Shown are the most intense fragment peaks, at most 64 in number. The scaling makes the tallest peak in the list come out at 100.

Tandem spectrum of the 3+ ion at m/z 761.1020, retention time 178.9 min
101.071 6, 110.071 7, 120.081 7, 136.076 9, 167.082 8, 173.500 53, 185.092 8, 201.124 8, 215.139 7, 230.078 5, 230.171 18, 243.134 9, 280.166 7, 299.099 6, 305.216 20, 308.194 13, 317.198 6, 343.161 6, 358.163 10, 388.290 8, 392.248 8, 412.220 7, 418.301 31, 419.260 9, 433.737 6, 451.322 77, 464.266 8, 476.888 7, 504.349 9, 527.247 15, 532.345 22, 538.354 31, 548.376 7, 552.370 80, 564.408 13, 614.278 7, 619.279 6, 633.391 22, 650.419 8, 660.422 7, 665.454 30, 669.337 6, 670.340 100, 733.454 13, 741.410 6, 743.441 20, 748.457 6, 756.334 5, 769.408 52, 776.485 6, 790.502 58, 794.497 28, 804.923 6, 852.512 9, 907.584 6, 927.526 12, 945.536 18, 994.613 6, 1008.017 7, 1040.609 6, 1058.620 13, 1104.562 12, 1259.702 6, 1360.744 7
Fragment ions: 101.071 Q immonium, 305.216 whole tag, 343.161 internal-IND, 412.220 internal-PSIN, 419.260 b2, 451.322 y1, 504.349 a3, 527.247 internal-PSIND, 532.345 b3, 552.370 y2, 614.278 internal-PSINDS, 633.391 b4, 665.454 y3, 743.441 b5-H2O, 776.485 y4-H2O, 794.497 y4, 907.584 y5, 927.526 b7-H2O, 945.536 b7, 994.613 y6, 1040.609 b8-H2O, 1058.620 b8
Suggested sequence: [TMTpro]-GGLTQPSINDSLEITK[TMTpro], 99%
Theoretical neutral mass: 2280.2822 Da
Share of listed intensity explained: 41%
Cleavages seen: 11 of 15
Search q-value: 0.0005
Taxon: Mus musculus
Observed mass: 2280.284 Da
Order not shown by the fragments: G1-G2, Q5-S7, N9-D10

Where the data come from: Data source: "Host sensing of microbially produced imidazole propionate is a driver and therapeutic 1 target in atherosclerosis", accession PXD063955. Sample species: Mus musculus. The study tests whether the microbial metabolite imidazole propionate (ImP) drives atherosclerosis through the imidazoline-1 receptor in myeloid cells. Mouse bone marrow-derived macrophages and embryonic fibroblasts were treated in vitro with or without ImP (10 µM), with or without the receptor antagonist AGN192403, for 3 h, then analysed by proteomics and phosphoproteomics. Cleaved with trypsin. Run on Orbitrap Fusion, fragmented with HCD.